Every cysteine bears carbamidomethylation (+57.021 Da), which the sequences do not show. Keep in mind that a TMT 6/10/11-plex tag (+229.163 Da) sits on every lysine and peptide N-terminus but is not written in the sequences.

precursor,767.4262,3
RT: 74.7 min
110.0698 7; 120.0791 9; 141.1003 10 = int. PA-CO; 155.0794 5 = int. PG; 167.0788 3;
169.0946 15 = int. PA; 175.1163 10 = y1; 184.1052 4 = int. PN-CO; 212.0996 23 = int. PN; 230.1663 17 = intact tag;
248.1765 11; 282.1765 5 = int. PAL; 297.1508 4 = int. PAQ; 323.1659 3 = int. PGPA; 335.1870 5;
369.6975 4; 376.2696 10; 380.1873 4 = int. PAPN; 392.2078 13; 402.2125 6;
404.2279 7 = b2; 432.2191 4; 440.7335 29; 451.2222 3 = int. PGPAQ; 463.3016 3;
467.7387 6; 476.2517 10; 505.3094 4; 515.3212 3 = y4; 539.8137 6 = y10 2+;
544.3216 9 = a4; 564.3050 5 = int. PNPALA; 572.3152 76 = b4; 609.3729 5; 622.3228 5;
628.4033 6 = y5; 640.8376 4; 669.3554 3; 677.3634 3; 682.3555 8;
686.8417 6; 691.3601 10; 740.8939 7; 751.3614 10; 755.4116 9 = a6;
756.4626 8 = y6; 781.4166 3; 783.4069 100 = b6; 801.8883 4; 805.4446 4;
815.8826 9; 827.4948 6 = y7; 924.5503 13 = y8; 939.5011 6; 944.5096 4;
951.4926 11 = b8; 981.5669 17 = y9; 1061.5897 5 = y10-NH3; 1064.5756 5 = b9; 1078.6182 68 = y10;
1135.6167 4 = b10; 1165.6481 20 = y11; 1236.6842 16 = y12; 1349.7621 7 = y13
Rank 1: SSPAPNPALASPGPAQLQLVR - 99%
Modified residues: only the fixed ones
Molecular formula: C99[13C]4H171N28[15N]O30
Bond coverage: 14 of 20
Source protein: KN motif and ankyrin repeat domain-containing protein 3 (Kank3, Q9Z1P7)
Residues whose order the peaks leave open: S1-S2, P3-A4, P5-N6, P7-A8, Q18-V20

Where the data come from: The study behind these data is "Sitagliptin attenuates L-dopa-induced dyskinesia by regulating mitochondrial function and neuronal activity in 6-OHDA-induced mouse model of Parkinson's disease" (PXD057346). Organism(s): Mus musculus. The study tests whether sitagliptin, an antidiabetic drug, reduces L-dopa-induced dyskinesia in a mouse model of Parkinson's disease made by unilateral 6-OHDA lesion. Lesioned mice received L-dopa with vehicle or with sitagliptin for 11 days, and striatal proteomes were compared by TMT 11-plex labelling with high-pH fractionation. Sample details: run type: fraction series; material: striatum; mixed conditions: vehicle + L-dopa and sitagliptin + L-dopa; fraction: fraction 05. Digestion protease: trypsin. The instrument was Orbitrap Exploris 240, and the fragmentation method was HCD.